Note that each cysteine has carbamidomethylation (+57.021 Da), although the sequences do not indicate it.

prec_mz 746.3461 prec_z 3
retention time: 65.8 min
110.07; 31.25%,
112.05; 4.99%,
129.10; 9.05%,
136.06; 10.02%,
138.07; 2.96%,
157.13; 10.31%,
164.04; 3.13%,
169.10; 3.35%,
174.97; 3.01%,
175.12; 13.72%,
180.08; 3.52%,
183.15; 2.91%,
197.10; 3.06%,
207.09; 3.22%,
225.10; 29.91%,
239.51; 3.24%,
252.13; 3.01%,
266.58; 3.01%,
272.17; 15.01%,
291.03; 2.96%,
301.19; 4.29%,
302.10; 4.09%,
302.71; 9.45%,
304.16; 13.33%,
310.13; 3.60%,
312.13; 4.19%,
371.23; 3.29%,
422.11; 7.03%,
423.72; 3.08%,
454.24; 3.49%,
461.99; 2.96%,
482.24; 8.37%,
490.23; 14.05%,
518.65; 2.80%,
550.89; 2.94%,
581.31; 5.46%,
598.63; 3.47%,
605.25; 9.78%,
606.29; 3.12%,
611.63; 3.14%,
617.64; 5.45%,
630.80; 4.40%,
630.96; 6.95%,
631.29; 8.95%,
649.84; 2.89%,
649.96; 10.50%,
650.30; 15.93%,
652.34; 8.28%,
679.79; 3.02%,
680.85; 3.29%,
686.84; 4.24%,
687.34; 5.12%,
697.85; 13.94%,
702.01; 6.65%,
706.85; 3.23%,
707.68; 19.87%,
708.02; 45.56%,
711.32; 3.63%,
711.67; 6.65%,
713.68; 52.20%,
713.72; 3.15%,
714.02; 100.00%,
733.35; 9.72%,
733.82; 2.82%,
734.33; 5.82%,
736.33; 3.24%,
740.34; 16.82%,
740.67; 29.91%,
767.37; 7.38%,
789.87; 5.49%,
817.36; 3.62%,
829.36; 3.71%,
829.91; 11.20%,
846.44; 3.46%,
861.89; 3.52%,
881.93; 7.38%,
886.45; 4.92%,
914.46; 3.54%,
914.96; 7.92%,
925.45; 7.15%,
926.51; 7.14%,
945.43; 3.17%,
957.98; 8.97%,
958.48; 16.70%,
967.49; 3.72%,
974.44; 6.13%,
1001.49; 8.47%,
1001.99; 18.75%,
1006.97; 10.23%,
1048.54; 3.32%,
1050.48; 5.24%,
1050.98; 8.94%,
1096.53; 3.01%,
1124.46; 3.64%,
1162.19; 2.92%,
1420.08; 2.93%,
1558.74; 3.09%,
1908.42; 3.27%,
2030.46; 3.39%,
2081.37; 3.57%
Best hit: HSSGIVADLSEQS(ph)LKDGEER - almost certain
Chemical formula: C88H146N27O39P; Monoisotopic mass: 2236.0009 Da; Precursor mass error: +7.0 ppm; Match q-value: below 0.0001; Species: Homo sapiens
Marked peaks: [(110.07, "Imm-H"), (175.12, "y1"), (197.10, "a2"), (207.09, "b2-18"), (225.10, "b2"), (302.10, "int DGE"), (304.16, "y2"), (312.13, "b3"), (423.72, "y7^2"), (454.24, "a5"), (482.24, "b5"), (490.23, "y4"), (581.31, "b6"), (605.25, "y5"), (652.34, "b7"), (686.84, "y12-98^2"), (687.34, "y12-98^2 M+1"), (713.68, "p-98^3"), (714.02, "p-98^3 M+1"), (733.35, "y6"), (740.34, "p-18^3"), (740.67, "p-17^3"), (767.37, "b8"), (846.44, "y7"), (914.46, "y17-98^2"), (957.98, "y18-98^2"), (958.48, "y18-98^2 M+1"), (967.49, "b10"), (1001.49, "y19-98^2"), (1001.99, "y19-98^2 M+1"), (1006.97, "y18^2"), (1050.48, "y19^2"), (1050.98, "y19^2 M+1"), (1096.53, "b11"), (1124.46, "y9-17"), (1558.74, "y14-98")]

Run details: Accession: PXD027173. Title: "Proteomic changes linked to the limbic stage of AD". Sampled organism(s): Homo sapiens. Sample conditions: material: brain tissue, perirhinal cortex; clinical group: Alzheimer's disease (Braak stage III-IV); extract: Fe(III)-IMAC phosphopeptide enrichment. Enzyme used for proteolysis: trypsin. Instrument = Q Exactive HF; fragmentation = HCD.